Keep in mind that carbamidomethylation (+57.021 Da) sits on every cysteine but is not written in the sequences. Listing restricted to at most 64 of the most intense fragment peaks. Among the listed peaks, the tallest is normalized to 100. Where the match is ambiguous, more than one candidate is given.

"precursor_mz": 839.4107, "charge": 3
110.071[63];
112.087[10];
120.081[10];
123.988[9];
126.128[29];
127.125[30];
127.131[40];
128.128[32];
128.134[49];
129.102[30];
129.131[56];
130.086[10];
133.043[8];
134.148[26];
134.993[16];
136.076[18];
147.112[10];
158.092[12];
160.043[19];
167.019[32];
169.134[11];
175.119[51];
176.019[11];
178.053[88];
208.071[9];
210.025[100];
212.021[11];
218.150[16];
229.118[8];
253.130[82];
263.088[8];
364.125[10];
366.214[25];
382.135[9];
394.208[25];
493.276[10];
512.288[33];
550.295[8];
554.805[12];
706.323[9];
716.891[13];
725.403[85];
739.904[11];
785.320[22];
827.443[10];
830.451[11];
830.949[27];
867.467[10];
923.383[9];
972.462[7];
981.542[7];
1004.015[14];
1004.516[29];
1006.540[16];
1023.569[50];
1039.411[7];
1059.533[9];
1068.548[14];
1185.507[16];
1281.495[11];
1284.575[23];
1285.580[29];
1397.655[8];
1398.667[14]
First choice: EDHQGENLDENLVPVAAAEGRPR - 0.90
Mods: none
Monoisotopic mass: 2515.2051 Da
Backbone bonds with an ion: 8 of 22
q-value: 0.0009
Protein match: E3 ubiquitin-protein ligase AMFR (Amfr, Q9R049)
Protein positions: 392-414
Order not shown by the fragments: E1-H3, G5-L8, E10-N11, L12-V13, P14-V15, A16-P22
Fragment ions: 110.071 [Imm-H], 112.087 [Imm-R-NH3], 158.092 [y1-NH3], 175.119 [y1], 364.125 [b3-H2O], 382.135 [b3], 512.288 [y10^2], 739.904 [y14^2], 827.443 [y8], 923.383 [b8], 1004.015 [y19^2], 1004.516 [y19^2 isotope], 1006.540 [y10-NH3], 1023.569 [y10], 1059.533 [y20-NH3^2], 1281.495 [b11]

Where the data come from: The study covers Acyrthosiphon pisum and Mus musculus. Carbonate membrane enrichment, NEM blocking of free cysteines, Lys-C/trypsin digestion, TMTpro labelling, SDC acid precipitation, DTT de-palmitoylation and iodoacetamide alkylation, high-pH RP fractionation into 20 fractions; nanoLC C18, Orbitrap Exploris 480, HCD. Sample conditions: material: tissue membrane protein fraction (pooled TMT mix of six tissues); tmt channels: kidney, heart, brain, liver, brown adipose tissue, white adipose tissue (2 replicates each), tissue mixture; extract: SDC-ACE enriched de-palmitoylated peptides; method: TMTpro labelling, high pH RP fractionation, Orbitrap Exploris 480, HCD; fraction: high pH fraction 01. Digest: trypsin. Method used for fragmentation: HCD.